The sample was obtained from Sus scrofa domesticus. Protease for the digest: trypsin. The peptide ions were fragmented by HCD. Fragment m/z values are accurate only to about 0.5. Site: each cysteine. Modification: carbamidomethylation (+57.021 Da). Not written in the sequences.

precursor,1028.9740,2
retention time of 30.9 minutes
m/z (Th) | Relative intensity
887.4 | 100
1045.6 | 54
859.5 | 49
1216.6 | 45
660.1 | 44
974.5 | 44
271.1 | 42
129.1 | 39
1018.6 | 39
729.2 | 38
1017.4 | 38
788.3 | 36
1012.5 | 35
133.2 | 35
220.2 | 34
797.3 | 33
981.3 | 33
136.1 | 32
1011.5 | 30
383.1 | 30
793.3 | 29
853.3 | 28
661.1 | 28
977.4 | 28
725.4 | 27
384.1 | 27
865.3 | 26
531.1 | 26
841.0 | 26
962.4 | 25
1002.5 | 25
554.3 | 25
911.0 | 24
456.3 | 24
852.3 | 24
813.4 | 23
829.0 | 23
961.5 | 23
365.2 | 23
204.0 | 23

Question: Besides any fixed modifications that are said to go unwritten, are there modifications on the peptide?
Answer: No, none.

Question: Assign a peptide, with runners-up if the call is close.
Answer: RNPYEQVSAGNGGGSLSYSN
Match confidence: 99%

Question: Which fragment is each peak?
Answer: 133.2 y1+ +N; 220.2 y2+ +S; 383.1 y3+ +Y; 1012.5 y11+; 271.1 b2+ +RN; 531.1 b4+ +PY; 660.1 b5+ +E; 788.3 b6+ +Q; 887.4 b7+ +V; 974.5 b8+ +S; 1045.6 b9+ +A; 1216.6 b11+ +GN; 365.2 y3-H2O+; 129.1 a1+; 859.5 a7+; 136.1 immonium Y

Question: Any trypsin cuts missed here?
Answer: Cleavage was missed after R1, for a total of 1.

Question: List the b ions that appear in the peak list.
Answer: b2, b4, b5, b6, b7, b8, b9 and b11.

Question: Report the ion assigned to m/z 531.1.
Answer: The peak at m/z 531.1 comes from b4+, that is, the first 4 residues (RNPY), charge 1+.

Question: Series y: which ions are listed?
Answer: y1, y2, y3 and y11.